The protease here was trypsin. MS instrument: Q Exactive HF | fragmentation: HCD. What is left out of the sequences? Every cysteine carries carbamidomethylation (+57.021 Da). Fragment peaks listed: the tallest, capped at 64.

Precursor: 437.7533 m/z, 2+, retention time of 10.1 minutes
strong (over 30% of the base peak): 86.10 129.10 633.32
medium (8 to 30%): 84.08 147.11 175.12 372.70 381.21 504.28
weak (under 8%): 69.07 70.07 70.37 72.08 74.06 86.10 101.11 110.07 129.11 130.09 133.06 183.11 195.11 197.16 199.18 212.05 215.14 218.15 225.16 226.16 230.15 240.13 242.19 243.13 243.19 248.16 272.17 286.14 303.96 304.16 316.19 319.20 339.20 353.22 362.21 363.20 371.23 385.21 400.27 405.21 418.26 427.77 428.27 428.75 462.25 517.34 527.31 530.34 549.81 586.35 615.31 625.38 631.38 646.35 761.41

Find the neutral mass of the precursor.
That works out to 873.492 Da: (m/z − 1.00728) × 2.

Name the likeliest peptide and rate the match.
IKEVTER
Assignment confidence: 99%

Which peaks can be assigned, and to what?
  72.08 V immonium
  74.06 T immonium
  84.08 K-NH3 immonium
  86.10 L/I immonium
  101.11 K immonium
  175.12 y1
  225.16 b2-NH3
  242.19 b2
  304.16 y2
  353.22 b3-H2O
  371.23 b3
  372.70 y6-NH3²⁺
  381.21 y6²⁺
  405.21 y3
  428.75 p-H2O²⁺
  504.28 y4
  615.31 y5-H2O
  633.32 y5
  761.41 y6

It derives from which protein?
Myosin-2 (Myh2, G3UW82), residues 926 to 932 (other genes whose proteins hold it: 3).

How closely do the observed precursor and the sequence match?
The theoretical m/z is 437.7533, which gives an error of +0.1 ppm.

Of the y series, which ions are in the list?
y1, y2, y3, y4, y5 and y6.

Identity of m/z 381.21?
At m/z 381.21 the ion is y6²⁺, which denotes the last 6 residues (KEVTER), charge 2+.